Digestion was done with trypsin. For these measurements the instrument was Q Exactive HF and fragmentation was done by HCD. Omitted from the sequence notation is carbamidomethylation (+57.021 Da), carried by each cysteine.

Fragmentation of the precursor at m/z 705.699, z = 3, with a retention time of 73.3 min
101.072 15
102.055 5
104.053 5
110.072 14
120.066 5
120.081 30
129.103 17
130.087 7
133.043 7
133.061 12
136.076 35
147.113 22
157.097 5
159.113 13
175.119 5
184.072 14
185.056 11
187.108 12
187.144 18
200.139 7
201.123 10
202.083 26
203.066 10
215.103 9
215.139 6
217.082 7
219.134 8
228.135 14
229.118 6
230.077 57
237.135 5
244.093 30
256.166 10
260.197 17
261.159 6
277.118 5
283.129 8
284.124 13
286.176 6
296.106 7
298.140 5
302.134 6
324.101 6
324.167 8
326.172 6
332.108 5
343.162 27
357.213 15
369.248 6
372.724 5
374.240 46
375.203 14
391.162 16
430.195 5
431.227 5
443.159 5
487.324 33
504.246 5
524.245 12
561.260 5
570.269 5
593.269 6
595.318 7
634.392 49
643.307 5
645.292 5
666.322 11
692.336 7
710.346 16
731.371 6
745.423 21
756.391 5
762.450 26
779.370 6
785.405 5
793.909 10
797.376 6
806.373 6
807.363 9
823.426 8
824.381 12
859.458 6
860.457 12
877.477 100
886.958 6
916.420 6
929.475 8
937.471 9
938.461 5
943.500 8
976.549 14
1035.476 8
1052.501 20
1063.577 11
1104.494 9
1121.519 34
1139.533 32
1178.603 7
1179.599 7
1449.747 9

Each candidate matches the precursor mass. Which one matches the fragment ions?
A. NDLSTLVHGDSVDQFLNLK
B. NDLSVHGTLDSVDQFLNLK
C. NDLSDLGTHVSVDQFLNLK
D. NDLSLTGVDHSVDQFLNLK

B
Matched b and y fragment ions: 19 for A, 23 for B, 17 for C and 17 for D.

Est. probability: 99%
Peaks accounted for:
imm(Q)	101.072
imm(H)	110.072
imm(F)	120.081
y1-H2O	129.103
y1-NH3	130.087
y1	147.113
int(SV-CO)	159.113
int(DS-H2O)	185.056
int(SV)	187.108
int(TL-CO)	187.144
int(LN-CO)	200.139
int(LS)	201.123
a2	202.083
int(DS)	203.066
int(VD)	215.103
int(TL)	215.139
int(LN)	228.135
int(DL)	229.118
b2	230.077
int(VH)	237.135
int(DQ)	244.093
y2	260.197
int(FL)	261.159
int(DSV-H2O)	284.124
int(DSV)	302.134
int(SVH)	324.167
b3	343.162
y3-NH3	357.213
y3	374.240
int(FLN)	375.203
int(DQF)	391.162
b4	430.195
y4	487.324
int(DQFL)	504.246
b11-H2O 2+	561.260
b11 2+	570.269
y5	634.392
b6	666.322
y6-NH3	745.423
y6	762.450
y14-NH3 2+	785.405
y14 2+	793.909
b8-H2O	806.373
b8-NH3	807.363
b8	824.381
y7-H2O	859.458
y7-NH3	860.457
y7	877.477
y16 2+	886.958
b9	937.471
y17 2+	943.500
y8	976.549
b10-NH3	1035.476
b10	1052.501
y9	1063.577
b11-H2O	1121.519
b11	1139.533
y10	1178.603
y10 isotope	1179.599
y13	1449.747